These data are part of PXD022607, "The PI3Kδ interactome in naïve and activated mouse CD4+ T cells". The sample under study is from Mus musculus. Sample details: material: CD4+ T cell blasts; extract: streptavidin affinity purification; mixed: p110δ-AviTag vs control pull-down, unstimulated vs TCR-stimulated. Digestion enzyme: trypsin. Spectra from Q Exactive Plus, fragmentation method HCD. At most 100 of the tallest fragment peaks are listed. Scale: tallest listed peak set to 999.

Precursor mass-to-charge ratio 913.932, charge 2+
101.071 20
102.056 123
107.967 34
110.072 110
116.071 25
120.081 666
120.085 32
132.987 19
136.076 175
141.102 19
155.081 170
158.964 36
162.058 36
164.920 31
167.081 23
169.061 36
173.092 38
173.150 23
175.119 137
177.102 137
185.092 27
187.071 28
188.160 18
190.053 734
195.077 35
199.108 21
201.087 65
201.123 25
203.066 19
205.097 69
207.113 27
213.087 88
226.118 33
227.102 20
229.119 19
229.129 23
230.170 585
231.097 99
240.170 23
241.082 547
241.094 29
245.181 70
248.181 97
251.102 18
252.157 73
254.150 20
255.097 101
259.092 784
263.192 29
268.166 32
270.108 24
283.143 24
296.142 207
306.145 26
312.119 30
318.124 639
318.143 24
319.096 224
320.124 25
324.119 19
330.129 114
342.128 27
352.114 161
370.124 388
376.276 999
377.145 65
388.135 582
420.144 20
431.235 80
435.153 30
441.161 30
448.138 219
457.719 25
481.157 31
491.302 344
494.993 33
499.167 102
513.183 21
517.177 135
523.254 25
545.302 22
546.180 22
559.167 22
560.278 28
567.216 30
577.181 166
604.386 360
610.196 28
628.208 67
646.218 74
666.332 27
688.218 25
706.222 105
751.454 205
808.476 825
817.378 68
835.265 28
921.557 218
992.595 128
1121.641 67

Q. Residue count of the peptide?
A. 13 residues long.

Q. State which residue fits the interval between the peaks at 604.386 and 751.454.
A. The distance between the peaks is 147.068, which fits the residue mass of phenylalanine (F), 147.068.

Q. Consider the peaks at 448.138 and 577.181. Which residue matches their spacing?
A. The spacing comes out at 129.043. That corresponds to glutamate (E), residue mass 129.043.

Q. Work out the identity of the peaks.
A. 102.056 (immonium E), 120.081 (immonium F), 162.058 (a1), 173.092 (internal EA-CO), 177.102 (internal GF-CO), 190.053 (b1), 201.087 (internal EA), 201.123 (internal LD-CO), 205.097 (internal GF), 229.119 (internal LD), 230.170 (whole tag), 231.097 (internal EE-CO), 241.082 (internal EE-H2O), 255.097 (b2-CH4SO), 259.092 (internal EE), 312.119 (internal EEA-H2O), 319.096 (b2), 330.129 (internal EEA), 370.124 (internal EEE-H2O), 376.276 (y1), 388.135 (internal EEE), 420.144 (a3), 448.138 (b3), 491.302 (y2), 513.183 (b4-CH4SO), 517.177 (internal EEEE), 559.167 (b4-H2O), 577.181 (b4), 604.386 (y3), 688.218 (b5-H2O), 706.222 (b5), 751.454 (y4), 808.476 (y5), 835.265 (b6), 921.557 (y6), 992.595 (y7), 1121.641 (y8)

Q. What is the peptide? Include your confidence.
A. [+42.0106]-M[+15.9949]EEEEEAIGFLDK[+229.1629]
Probability correct: 99%

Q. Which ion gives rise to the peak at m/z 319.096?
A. It is b2 at m/z 319.096: the first 2 residues (ME), charge 1+.

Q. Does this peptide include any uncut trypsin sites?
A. None were missed.

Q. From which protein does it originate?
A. Isoform 4 of Active breakpoint cluster region-related protein (Abr, Q5SSL4-4), residues 1 to 13.

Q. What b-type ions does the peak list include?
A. b1, b2, b3, b4, b5 and b6.